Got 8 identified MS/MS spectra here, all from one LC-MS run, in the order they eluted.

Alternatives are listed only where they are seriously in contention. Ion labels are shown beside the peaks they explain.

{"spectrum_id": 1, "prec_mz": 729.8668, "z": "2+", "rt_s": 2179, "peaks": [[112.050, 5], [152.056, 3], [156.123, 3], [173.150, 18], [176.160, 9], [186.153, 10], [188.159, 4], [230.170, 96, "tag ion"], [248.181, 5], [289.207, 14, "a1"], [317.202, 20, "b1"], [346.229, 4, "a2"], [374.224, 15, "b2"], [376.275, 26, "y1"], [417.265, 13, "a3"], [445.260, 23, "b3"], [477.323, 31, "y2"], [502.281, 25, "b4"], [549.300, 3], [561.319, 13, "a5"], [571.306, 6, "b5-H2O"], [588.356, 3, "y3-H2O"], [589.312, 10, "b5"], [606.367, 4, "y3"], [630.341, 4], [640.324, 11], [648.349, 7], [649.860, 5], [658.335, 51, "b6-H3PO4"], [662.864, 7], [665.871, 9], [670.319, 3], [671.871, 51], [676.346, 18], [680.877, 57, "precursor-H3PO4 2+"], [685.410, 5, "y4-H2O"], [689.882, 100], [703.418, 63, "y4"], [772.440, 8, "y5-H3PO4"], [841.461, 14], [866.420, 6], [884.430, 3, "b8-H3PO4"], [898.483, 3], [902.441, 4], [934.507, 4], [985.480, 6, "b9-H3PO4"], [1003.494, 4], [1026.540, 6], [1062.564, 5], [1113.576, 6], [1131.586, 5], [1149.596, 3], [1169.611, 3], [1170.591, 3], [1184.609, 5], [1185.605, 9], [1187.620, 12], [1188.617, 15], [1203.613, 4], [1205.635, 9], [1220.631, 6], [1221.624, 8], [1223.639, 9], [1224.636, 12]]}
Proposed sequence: [TMT6plex]-SGAGSS[Phospho]PETK[TMT6plex]
Confidence in the match: very strong
Alternative assignments: none
Share of listed intensity explained: 54%
Bond coverage: 9 of 9
Observed mass: 1457.719 Da

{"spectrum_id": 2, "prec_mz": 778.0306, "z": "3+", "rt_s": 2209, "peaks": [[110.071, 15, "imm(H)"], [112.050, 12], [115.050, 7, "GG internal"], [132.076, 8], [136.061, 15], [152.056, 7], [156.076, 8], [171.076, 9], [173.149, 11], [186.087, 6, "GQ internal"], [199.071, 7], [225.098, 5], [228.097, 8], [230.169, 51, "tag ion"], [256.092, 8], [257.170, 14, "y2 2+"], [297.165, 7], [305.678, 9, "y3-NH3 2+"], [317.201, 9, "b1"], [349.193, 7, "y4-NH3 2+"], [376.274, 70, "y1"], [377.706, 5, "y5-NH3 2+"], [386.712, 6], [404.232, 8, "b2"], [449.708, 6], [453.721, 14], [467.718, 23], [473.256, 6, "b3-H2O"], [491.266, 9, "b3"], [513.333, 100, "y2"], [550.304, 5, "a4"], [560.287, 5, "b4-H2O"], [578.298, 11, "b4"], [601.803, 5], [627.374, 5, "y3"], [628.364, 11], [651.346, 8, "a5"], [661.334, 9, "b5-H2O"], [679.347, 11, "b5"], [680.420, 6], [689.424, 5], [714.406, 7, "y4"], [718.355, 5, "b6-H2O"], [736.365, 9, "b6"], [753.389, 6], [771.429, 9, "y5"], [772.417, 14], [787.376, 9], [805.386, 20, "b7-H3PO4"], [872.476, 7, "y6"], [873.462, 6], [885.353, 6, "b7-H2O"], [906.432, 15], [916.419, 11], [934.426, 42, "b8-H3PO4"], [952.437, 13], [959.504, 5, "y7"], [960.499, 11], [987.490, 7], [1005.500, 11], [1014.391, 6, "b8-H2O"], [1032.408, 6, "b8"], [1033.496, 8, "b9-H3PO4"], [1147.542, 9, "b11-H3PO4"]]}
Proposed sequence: [TMT6plex]-SSSSTGS[Phospho]EVGGQSTGSNHK[TMT6plex]
Confidence in the match: strong
Alternative assignments: none
Share of listed intensity explained: 64%
Bond coverage: 14 of 18
Observed mass: 2331.070 Da

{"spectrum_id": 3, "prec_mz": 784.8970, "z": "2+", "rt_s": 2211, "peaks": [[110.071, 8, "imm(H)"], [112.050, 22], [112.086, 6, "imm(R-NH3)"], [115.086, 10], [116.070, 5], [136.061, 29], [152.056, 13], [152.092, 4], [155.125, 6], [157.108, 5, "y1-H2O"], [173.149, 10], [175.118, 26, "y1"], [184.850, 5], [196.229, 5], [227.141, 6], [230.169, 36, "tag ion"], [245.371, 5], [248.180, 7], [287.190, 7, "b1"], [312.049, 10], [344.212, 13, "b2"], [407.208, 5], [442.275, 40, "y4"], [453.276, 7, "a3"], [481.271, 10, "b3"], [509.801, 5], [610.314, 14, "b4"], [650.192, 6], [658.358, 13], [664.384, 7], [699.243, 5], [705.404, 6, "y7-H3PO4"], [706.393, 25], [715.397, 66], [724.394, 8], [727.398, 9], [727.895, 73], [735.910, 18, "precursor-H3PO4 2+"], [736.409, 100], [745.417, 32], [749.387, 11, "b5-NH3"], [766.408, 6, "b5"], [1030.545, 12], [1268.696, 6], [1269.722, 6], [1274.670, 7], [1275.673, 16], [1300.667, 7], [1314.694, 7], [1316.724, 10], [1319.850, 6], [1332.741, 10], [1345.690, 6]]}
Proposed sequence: [TMT6plex]-GGHERPPS[Phospho]PGLR
Confidence in the match: very strong
Alternative assignments: none
Share of listed intensity explained: 27%
Bond coverage: 7 of 11
Observed mass: 1567.779 Da

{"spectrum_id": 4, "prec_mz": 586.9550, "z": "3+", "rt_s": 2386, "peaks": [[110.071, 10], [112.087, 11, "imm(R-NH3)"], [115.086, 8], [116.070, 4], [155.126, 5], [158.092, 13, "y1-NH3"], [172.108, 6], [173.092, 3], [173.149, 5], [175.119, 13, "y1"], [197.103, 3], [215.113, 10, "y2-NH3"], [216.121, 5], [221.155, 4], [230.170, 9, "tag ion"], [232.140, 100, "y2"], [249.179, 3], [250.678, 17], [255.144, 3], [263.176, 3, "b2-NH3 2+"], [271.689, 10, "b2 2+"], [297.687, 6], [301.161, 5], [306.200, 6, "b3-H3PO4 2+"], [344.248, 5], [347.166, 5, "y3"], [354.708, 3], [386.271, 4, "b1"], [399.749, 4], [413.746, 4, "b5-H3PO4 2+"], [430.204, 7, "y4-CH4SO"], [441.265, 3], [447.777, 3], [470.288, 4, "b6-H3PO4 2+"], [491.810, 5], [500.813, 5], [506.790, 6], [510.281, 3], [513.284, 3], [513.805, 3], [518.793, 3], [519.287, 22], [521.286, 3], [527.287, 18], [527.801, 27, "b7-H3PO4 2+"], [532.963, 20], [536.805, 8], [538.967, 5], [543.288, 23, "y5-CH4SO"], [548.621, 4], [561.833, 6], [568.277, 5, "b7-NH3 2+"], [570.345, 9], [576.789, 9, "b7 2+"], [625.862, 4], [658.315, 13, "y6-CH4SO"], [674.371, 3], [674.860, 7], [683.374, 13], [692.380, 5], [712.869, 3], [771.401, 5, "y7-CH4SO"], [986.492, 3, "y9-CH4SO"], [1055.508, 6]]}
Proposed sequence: [TMT6plex]-RRS[Phospho]NTLDIM[Oxidation]DGR
Confidence in the match: strong
Alternative assignments: [TMT6plex]-RRSNT[Phospho]LDIM[Oxidation]DGR, very weak
Share of listed intensity explained: 51%
Bond coverage: 6 of 11
Observed mass: 1757.843 Da

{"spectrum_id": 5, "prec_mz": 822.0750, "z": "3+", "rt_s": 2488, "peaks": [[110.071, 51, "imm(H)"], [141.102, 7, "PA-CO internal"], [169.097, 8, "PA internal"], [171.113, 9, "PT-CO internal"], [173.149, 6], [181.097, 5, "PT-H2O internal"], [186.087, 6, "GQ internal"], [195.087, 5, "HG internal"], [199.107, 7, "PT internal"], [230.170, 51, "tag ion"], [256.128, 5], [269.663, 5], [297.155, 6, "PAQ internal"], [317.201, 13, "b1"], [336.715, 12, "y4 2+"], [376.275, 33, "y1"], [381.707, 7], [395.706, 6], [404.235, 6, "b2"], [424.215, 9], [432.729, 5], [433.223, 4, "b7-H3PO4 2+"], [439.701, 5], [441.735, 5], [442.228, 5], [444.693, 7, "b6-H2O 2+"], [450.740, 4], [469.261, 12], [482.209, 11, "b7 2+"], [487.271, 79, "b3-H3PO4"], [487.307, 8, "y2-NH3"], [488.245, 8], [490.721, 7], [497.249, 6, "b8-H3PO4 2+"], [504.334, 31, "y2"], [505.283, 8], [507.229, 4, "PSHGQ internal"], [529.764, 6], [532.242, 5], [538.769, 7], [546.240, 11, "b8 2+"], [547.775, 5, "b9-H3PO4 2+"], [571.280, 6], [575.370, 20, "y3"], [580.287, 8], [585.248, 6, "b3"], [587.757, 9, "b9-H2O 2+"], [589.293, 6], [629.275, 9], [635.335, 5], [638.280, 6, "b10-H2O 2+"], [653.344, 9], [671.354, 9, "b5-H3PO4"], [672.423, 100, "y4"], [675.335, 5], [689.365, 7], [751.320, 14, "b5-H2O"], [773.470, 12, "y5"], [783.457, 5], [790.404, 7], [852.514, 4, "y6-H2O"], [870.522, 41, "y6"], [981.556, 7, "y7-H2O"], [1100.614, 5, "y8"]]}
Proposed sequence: [TMT6plex]-SST[Phospho]PSHGQTTATEPTPAQK[TMT6plex]
Confidence in the match: strong
Alternative assignments: [TMT6plex]-SSTPS[Phospho]HGQTTATEPTPAQK[TMT6plex], very weak
Share of listed intensity explained: 77%
Bond coverage: 12 of 18
Observed mass: 2463.203 Da

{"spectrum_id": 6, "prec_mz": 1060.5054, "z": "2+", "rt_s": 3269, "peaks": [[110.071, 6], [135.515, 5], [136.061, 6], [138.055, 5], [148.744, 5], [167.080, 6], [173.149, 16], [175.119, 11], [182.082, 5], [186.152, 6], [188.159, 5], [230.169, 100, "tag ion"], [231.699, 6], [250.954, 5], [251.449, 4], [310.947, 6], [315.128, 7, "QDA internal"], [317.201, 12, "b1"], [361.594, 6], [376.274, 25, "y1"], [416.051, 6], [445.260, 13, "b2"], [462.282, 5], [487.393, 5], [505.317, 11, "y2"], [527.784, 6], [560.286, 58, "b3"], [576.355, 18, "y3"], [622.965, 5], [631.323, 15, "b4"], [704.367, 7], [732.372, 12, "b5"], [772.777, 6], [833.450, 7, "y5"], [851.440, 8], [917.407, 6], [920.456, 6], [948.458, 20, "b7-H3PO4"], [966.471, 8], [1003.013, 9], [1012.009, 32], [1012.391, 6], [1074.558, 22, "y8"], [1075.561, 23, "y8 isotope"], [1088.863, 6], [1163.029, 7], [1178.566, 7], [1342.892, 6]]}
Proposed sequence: [TMT6plex]-SQDATFS[Phospho]PGSEQAEK[TMT6plex]
Confidence in the match: strong
Alternative assignments: none
Share of listed intensity explained: 58%
Bond coverage: 10 of 14
Observed mass: 2118.996 Da

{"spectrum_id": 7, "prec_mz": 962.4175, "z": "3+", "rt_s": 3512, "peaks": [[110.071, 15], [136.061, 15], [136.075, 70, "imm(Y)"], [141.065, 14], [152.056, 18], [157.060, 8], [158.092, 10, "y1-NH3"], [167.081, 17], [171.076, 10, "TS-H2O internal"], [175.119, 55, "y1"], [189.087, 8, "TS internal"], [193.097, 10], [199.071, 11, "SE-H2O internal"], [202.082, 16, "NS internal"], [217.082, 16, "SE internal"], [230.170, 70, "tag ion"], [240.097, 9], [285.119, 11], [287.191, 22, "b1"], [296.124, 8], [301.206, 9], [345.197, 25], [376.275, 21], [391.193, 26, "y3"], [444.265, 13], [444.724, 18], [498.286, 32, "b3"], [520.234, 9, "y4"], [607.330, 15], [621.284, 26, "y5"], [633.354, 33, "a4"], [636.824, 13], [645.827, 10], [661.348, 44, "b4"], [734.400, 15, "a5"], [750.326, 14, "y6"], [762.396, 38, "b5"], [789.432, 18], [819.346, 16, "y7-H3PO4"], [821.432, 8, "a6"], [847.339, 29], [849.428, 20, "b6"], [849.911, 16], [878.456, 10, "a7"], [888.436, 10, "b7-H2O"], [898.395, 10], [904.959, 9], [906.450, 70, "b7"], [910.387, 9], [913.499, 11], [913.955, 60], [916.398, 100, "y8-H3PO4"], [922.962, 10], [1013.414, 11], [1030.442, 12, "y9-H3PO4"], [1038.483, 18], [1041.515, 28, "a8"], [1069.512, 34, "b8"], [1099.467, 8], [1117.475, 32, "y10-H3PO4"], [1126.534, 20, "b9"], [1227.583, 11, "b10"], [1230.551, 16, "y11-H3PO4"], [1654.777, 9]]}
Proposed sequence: [TMT6plex]-GPNYTSGYGTNSELSNPS[Phospho]ETESER
Confidence in the match: very strong
Alternative assignments: none
Share of listed intensity explained: 66%
Bond coverage: 14 of 23
Observed mass: 2884.231 Da

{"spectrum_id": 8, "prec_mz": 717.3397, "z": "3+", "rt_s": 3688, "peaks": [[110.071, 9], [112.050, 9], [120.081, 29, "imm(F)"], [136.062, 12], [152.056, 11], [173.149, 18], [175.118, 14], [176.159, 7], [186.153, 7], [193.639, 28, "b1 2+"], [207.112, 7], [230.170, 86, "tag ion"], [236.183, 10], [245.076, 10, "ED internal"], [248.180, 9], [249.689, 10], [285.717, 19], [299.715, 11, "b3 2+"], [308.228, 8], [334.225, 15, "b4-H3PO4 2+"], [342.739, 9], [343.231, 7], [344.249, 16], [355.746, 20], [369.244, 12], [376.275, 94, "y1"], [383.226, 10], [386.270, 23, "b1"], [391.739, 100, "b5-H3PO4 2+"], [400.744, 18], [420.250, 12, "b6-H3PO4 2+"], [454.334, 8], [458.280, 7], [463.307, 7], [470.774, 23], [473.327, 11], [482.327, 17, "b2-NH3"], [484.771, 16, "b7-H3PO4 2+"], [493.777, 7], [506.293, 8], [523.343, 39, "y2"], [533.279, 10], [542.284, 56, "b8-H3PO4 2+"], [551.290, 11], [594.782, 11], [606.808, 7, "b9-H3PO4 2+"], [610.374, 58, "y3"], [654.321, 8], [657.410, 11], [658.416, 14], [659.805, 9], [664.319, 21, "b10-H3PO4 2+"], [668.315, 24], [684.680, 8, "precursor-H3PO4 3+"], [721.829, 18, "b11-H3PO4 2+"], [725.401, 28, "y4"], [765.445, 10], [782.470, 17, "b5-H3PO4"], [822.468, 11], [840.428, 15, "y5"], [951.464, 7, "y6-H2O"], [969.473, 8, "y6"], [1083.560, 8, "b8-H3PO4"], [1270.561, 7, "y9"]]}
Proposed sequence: [TMT6plex]-RIVS[Phospho]DGEDEDDSFK[TMT6plex]
Confidence in the match: very strong
Alternative assignments: none
Share of listed intensity explained: 63%
Bond coverage: 9 of 13
Observed mass: 2148.997 Da

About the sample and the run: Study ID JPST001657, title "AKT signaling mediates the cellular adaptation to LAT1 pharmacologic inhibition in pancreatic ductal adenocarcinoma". Organism of origin: Homo sapiens. The study asks how pancreatic cancer cells adapt to pharmacologic inhibition of the amino acid transporter LAT1. MIA PaCa-2 cells were treated with the LAT1 inhibitor JPH203, and a second experiment combined it with the AKT inhibitor MK-2206. Each experiment is one TMT-multiplexed set: the phosphoproteomics set was enriched by IMAC and run as several fractions, and the combination set was run as two runs. Digestion was done with trypsin. Tandem mass spectra were obtained on Q Exactive.